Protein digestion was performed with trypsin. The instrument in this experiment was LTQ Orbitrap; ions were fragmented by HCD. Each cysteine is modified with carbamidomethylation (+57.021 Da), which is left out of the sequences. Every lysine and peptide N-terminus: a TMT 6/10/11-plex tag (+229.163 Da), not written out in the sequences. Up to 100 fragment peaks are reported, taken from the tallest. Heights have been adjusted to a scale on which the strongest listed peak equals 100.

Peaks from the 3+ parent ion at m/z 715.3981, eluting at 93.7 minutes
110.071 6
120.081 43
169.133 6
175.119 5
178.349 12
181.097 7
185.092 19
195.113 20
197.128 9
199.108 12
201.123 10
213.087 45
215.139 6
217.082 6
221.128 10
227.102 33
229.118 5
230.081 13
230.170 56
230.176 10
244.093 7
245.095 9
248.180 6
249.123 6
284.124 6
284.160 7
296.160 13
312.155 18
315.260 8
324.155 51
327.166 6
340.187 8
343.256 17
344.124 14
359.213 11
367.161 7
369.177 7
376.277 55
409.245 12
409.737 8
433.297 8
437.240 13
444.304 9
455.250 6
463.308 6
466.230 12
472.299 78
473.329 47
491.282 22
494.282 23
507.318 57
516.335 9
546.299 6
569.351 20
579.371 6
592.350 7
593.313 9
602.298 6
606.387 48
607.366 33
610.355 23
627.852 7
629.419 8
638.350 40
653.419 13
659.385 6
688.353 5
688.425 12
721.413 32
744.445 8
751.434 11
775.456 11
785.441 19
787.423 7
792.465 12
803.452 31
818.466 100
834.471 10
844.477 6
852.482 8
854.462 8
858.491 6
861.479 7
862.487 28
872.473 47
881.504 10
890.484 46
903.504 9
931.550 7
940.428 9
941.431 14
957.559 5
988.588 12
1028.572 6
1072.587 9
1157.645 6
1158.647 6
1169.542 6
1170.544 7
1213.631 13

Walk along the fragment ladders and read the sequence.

The precursor sits at m/z 715.3981 with charge 3+, so the neutral mass is 2143.172 Da.

From a start of water plus a proton (19.018), the y ions read from the C-terminal end:
y1 376.277: +357.259 = K(+229.16)
y2 507.318: +131.041 = M
y3 606.387: +99.069 = V
y4 721.413: +115.026 = D
y5 818.466: +97.053 = P
y6 931.550: +113.084 = L/I
y8 1157.645: +226.095 = tentatively E + P, order unknown
Last y -> MH+ (whole peptide): 986.53 = a gap of unknown composition

Start at 1.007 (a proton) and follow the b series from the N-terminus:
b1 343.256: +342.249 = L/I with the terminal +229.16
b2 472.299: +129.043 = E
b3 569.351: +97.052 = P
b5 803.452: +234.101 = tentatively A + Y, or F + S, or H + P, order unknown
b6 890.484: +87.032 = S
b? 1213.631: +323.147 = tentatively H + W, order unknown

Between the cleavages of b 890.484 and y 1157.645, by the precursor mass: 97.06 = P

Reading, N- to C-terminus: LEP{234.101}SP{226.095}LPDVMK (unresolved stretches are given as masses). I and L are not distinguished.

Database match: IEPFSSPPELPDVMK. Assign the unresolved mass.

FS weighs 234.100, for the gap of 234.101.
PE weighs 226.095, for the gap of 226.095.
Its calculated mass is 2143.164 Da, and the precursor gives 2143.172.

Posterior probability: 0.90
Labelled peaks: 120.081 [imm F]; 230.170 [whole tag]; 312.155 [int(PDV)]; 315.260 [a_1]; 324.155 [int(PPE)]; 340.187 [int(PEL)]; 343.256 [b_1]; 369.177 [int(SSPP)]; 376.277 [y_1]; 409.737 [y_5++]; 437.240 [int(PPEL)]; 444.304 [a_2]; 472.299 [b_2]; 507.318 [y_2]; 569.351 [b_3]; 606.387 [y_3]; 627.852 [y_9++]; 721.413 [y_4]; 775.456 [a_5]; 785.441 [b_5-H2O]; 803.452 [b_5]; 818.466 [y_5]; 862.487 [a_6]; 872.473 [b_6-H2O]; 890.484 [b_6]; 931.550 [y_6]; 1072.587 [precursor++]; 1157.645 [y_8]; 1158.647 [y_8 13C]; 1213.631 [b_9]